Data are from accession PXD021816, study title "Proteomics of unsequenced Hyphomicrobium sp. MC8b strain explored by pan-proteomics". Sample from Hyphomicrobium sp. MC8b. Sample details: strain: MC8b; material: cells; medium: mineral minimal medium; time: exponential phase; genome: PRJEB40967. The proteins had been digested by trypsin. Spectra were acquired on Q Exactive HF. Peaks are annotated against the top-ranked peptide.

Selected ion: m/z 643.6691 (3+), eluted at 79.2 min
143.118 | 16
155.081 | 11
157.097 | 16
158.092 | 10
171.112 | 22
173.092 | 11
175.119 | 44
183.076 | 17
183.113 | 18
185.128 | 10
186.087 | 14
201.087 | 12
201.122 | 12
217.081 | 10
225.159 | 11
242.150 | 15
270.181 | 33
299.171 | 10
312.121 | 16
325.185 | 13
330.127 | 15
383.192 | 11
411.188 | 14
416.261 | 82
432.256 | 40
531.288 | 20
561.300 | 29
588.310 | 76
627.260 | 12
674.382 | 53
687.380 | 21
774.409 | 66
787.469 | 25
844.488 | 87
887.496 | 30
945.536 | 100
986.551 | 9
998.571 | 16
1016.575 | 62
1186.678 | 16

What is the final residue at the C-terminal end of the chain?
That is arginine (R).

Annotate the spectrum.
* 175.119 = y1
* 416.261 = y4
* 531.288 = y5
* 588.310 = y6
* 687.380 = y7
* 774.409 = y8
* 887.496 = y9
* 201.087 = b2
* 330.127 = b3
* 158.092 = y1-17
* 183.076 = b2-18
* 312.121 = b3-18
* 411.188 = b4-18
* 627.260 = b6-18
* 173.092 = a2
* 143.118 = internal IG-28
* 157.097 = internal VG
* 171.112 = internal IG
* 183.113 = internal LS-18
* 185.128 = internal IA
* 186.087 = internal GQ
* 201.122 = internal LS
* 217.081 = internal SE
* 242.150 = internal GIA
* 299.171 = internal IGQ

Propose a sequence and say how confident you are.
EAEVSEIGQVLSVGDGIAR (confidence 99%)

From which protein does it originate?
ATP synthase subunit alpha (atpA, N0BI75, Hyphomicrobium denitrificans), residues 22 to 40.

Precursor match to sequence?
The theoretical m/z is 643.6690, which gives an error of +0.2 ppm.

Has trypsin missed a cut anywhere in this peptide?
No site was missed.